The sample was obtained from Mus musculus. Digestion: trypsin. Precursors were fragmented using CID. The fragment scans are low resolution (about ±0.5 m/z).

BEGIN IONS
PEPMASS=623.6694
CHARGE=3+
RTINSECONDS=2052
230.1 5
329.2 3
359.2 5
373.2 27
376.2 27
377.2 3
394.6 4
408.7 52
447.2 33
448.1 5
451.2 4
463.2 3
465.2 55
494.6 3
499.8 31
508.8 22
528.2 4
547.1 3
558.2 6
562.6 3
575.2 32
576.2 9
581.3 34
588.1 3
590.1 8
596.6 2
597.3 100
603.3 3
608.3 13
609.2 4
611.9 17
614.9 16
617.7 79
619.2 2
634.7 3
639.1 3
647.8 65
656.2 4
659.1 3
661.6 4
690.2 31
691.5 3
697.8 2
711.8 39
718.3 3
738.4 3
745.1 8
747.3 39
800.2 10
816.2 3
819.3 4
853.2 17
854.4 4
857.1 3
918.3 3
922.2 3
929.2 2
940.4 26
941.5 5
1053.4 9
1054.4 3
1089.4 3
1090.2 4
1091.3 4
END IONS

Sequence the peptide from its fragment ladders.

Precursor (3+) at m/z 623.6694: neutral mass 1867.986 Da.

Stepping through the y ions from the C-terminus, beginning from water plus a proton (19.018):
y1 376.2: +357.2 = K(+229.16)
y2 447.2: +71.0 = A
y3 575.2: +128.0 = Q
y4 690.2: +115.0 = D
y5 853.2: +163.0 = Y
y6 940.4: +87.2 = S
y7 1053.4: +113.0 = L/I
Step from the final y ion to the whole peptide (MH+): 815.6 = a gap that this step does not resolve

The b ladder begins at 1.007 (a proton) and is read from the N-terminus:
b ion 608.3: +607.3 = a gap that this step does not resolve
b ion 745.1: +136.8 = H
b ion 816.2: +71.1 = A

Result: (607.3 Da)HALSYDQAK(+229.16), incomplete where a mass is shown. Each L may be isoleucine.

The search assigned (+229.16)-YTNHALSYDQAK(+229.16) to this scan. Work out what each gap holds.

607.3: (+229.16)-YTN, 607.317 by calculation
The whole peptide comes to 1867.983 Da, against 1867.986 measured.

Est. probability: 99%
Peak identities:
- 373.2: b4(2+)
- 376.2: y1
- 377.2: y1+i
- 408.7: b5(2+)
- 447.2: y2
- 448.1: y2+i
- 465.2: b6(2+)
- 499.8: b7-H2O(2+)
- 508.8: b7(2+)
- 558.2: y3-NH3
- 562.6: y8(2+)
- 575.2: y3
- 576.2: y3+i
- 581.3: b8-H2O(2+)
- 590.1: b8(2+) or b3-H2O
- 608.3: b3
- 609.2: b3+i
- 617.7: parent-H2O(3+)
- 647.8: b9(2+)
- 690.2: y4
- 711.8: b10(2+)
- 745.1: b4
- 747.3: b11(2+)
- 816.2: b5
- 853.2: y5
- 940.4: y6
- 941.5: y6+i
- 1053.4: y7
- 1054.4: y7+i